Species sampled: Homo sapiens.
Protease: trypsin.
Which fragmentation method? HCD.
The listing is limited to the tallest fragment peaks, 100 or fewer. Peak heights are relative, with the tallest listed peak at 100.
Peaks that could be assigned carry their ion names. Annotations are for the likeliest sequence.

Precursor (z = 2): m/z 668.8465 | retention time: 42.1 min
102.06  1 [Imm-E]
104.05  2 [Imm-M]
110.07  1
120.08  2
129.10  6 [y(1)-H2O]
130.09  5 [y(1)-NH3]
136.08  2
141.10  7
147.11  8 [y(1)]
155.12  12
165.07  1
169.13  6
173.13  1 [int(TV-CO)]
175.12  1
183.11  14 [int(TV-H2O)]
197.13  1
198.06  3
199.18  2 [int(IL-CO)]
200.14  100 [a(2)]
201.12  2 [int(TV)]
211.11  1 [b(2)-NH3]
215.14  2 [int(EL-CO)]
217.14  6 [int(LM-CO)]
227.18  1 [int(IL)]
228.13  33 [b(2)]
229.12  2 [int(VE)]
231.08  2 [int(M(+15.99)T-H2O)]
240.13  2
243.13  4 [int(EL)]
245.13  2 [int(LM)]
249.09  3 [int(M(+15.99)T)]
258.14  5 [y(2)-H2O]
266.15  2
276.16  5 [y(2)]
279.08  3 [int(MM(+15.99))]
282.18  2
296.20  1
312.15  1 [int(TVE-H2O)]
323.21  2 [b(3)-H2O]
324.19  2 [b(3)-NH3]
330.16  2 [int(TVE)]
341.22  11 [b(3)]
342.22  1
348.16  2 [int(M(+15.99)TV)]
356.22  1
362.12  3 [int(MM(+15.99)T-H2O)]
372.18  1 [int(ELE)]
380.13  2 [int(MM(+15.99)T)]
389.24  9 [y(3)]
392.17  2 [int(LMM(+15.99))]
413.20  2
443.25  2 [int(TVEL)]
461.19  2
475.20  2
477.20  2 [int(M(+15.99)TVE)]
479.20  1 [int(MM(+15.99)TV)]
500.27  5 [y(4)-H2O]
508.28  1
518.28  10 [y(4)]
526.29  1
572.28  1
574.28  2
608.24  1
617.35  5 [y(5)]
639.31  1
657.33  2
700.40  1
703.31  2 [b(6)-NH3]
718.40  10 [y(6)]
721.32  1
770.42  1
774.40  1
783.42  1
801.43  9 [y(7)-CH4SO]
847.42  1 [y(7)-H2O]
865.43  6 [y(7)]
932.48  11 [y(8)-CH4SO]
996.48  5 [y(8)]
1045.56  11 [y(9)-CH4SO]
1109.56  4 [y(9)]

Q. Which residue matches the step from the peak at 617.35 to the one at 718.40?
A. The observed gap, 101.05, agrees with the residue mass of threonine (T), 101.05.

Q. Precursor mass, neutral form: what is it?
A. Taking the proton mass 1.00728 off the m/z and then multiplying by 2 gives 1335.678 Da.

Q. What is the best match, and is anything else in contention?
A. NILMM(+15.99)TVELEK
Conf.: confident, 99%
Competing matches: none close

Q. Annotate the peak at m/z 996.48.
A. m/z 996.48 = y(8); the last 8 residues (MMTVELEK), charge 1+.

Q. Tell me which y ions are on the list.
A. y1, y2, y3, y4, y5, y6, y7, y8 and y9.